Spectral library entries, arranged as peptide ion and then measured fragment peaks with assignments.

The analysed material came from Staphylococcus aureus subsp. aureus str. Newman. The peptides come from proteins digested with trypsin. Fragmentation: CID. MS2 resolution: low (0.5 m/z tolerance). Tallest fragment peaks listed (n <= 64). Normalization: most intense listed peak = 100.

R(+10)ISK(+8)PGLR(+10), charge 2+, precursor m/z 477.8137
167.2	2	y_1-H2O
185.1	6	y_1
189.2	1	?
234.2	2	?
292.2	1	?
313.3	1	?
349.3	2	?
371.6	2	?
376.7	1	?
385.6	4	?
394.7	4	?
403.5	1	?
410.4	1	?
413.5	1	?
417.7	2	?
420.6	2	?
423.8	2	?
428.5	2	?
431.0	2	?
432.1	2	?
433.2	2	?
434.3	2	?
437.1	5	?
438.0	1	?
441.5	2	?
442.4	2	?
446.1	25	?
447.0	4	?
448.3	2	?
449.4	2	?
450.7	5	?
451.4	2	?
452.3	4	y_4
453.4	2	y_4+i
455.3	2	?
456.3	2	?
457.3	2	?
459.6	22	?
460.4	11	?
462.8	4	?
466.0	7	?
468.8	100	parent-H2O^2
469.8	2	?
485.4	1	?
503.4	4	b_4
588.5	2	?
657.6	2	?
675.5	6	y_6
676.6	1	y_6+i
724.5	2	?
742.6	4	a_7
743.6	1	?
745.5	2	?
752.6	2	?
769.6	2	?
770.6	9	b_7
771.6	3	?
787.8	1	?
788.6	13	y_7
789.6	3	y_7+i
799.7	1	?
816.4	2	?
873.7	2	?
891.7	3	?
Certainty: very high

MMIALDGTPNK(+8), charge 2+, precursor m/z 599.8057
185.2	3	?
187.2	6	?
235.0	18	?
263.1	33	b_2 or y_5^2
316.1	6	?
357.3	3	?
365.4	3	?
366.3	31	y_3
371.3	3	?
376.3	21	b_3
419.3	3	a_4
429.4	3	b_4-H2O
447.2	22	b_4
467.3	14	y_4
468.7	13	y_9^2
484.5	6	?
486.4	4	?
506.4	4	y_5-H2O
523.3	3	?
524.3	27	y_5
532.5	8	?
534.4	8	y_10^2
535.4	3	?
549.8	5	?
560.3	27	b_5
571.6	3	?
572.4	8	?
576.6	3	?
578.8	3	?
581.6	13	?
582.5	9	?
587.4	3	?
588.2	3	?
590.7	59	parent-H2O^2
591.4	4	?
621.4	5	y_6-H2O
638.6	6	?
639.4	49	y_6
657.5	3	b_6-H2O
675.5	16	b_6
685.5	3	?
702.5	3	?
714.4	3	b_7-H2O
720.4	7	?
721.5	3	?
732.5	6	b_7
742.9	6	?
751.5	4	?
752.5	60	y_7
800.5	4	?
805.4	9	y_8-H2O or a_8
815.5	11	b_8-H2O
822.7	8	?
823.6	85	y_8
833.4	29	b_8
871.6	3	?
918.7	5	y_9-H2O
935.7	11	?
936.6	100	y_9
982.7	3	?
983.6	12	?
984.7	5	?
1044.6	6	b_10
1067.8	9	y_10
Certainty: very high

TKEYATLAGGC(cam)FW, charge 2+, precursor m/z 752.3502
331.1	12	?
352.3	17	y_2
422.0	15	?
439.2	12	?
522.4	19	b_4
535.4	10	?
552.5	9	?
585.0	10	?
593.4	33	b_5
603.4	10	?
626.5	34	y_5
637.6	20	?
641.4	18	?
650.4	12	?
676.4	10	b_6-H2O
694.4	32	b_6
695.5	14	b_6+i
697.4	80	y_6
709.5	12	?
714.1	14	?
715.6	10	?
716.5	15	?
731.0	10	?
734.4	62	?
735.5	12	?
740.1	11	?
741.0	10	?
743.3	55	parent-H2O^2
789.6	17	b_7-H2O
807.5	69	b_7
810.5	39	y_7
828.7	16	?
829.7	17	?
860.5	13	b_8-H2O
878.5	100	b_8
886.6	38	?
897.2	10	?
900.7	15	?
911.5	47	y_8
930.7	13	?
931.6	23	?
932.6	22	?
933.8	14	?
934.7	9	?
935.6	17	b_9
942.1	13	?
951.2	39	?
982.6	25	y_9
992.6	10	b_10
998.6	12	?
1005.9	11	?
1006.9	28	?
1007.7	22	?
1013.8	13	?
1014.8	11	?
1015.7	20	?
1020.6	11	?
1061.7	11	?
1102.7	10	?
1145.6	9	y_10
1152.6	23	b_11
1175.7	11	?
1274.7	15	y_11
1299.8	34	b_12
Certainty: very high